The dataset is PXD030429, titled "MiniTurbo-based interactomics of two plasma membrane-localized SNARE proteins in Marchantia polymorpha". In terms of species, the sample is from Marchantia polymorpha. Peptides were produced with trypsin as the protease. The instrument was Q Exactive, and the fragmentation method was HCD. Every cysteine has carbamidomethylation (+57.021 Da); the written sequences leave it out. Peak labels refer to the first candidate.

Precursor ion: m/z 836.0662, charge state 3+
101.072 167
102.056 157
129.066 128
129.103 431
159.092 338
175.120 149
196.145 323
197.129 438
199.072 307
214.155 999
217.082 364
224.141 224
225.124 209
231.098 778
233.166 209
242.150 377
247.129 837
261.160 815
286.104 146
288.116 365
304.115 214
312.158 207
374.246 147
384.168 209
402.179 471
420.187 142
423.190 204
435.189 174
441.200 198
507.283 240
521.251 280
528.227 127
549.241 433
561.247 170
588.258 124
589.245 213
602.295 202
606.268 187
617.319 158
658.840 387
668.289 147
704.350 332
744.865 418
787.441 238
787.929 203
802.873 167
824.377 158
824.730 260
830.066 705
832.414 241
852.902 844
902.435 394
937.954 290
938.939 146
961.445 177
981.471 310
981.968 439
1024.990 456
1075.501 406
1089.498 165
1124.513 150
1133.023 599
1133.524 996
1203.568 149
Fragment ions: 101.072 a1, 102.056 imm E, 129.066 GA internal, 159.092 imm W, 175.120 y1, 199.072 SE-18 internal, 214.155 a2, 217.082 SE internal, 224.141 b2-18, 225.124 b2-17, 242.150 b2, 286.104 SES-18 internal, 304.115 SES internal, 312.158 b3-17, 441.200 b4-17, 528.227 b5-17, 602.295 y10^2+, 617.319 y5, 658.840 y11^2+, 704.350 y6, 744.865 y13^2+, 830.066 p-18^3+, 832.414 y7, 852.902 y15^2+, 902.435 y16^2+, 937.954 y17^2+, 961.445 y8, 981.471 y18^2+, 981.968 y18^2+ iso1, 1024.990 y19^2+, 1075.501 b11, 1089.498 y20^2+, 1124.513 y21-17^2+, 1133.023 y21^2+, 1133.524 y21^2+ iso1
Proposed peptide: QLSESSAVTDGDLKNEQSGAQWR - very strong, 99%
PTMs: none; Monoisotopic mass: 2505.1732 Da; Precursor mass error: +1.4 ppm; Intensity explained: 58%; Bond coverage: 16 of 22; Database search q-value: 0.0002; From protein: WRC domain-containing protein (AXG93_3612s1310, A0A176WB32); Protein positions: 410-432; Protein's organism: Marchantia polymorpha